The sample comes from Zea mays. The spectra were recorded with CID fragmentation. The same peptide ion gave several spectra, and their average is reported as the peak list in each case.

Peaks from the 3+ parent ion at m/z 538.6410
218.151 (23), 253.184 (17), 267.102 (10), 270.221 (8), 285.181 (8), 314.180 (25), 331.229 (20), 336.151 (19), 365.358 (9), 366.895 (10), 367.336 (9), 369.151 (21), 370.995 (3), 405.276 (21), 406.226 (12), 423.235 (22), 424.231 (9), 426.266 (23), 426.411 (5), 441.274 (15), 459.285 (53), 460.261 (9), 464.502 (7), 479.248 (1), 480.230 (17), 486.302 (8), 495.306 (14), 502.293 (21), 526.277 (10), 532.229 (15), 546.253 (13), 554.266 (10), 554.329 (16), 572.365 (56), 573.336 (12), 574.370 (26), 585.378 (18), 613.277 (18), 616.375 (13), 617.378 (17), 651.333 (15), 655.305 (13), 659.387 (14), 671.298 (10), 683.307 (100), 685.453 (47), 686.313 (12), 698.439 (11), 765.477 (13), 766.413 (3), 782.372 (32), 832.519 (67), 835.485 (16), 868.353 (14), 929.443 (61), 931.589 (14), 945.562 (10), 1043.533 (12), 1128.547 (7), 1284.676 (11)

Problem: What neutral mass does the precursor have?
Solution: 1612.901 Da. Working: subtract the proton mass 1.00728 from the m/z, then multiply by 3.

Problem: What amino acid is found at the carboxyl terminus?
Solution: Lysine (K).

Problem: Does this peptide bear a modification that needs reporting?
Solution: No, nothing to report.

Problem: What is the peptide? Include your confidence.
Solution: HLTAMEVFLLGALAK [99%]

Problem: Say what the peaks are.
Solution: y2 = 218.151 | y3 = 331.229 | y5 = 459.285 | y6 = 572.365 | y7 = 685.453 | y8 = 832.519 | y9 = 931.589 | b4 = 423.235 | b5 = 554.266 | b6 = 683.307 | b7 = 782.372 | b8 = 929.443 | a5 = 526.277 | a6 = 655.305 | b4 isotope = 424.231

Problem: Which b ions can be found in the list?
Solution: b4, b5, b6, b7 and b8.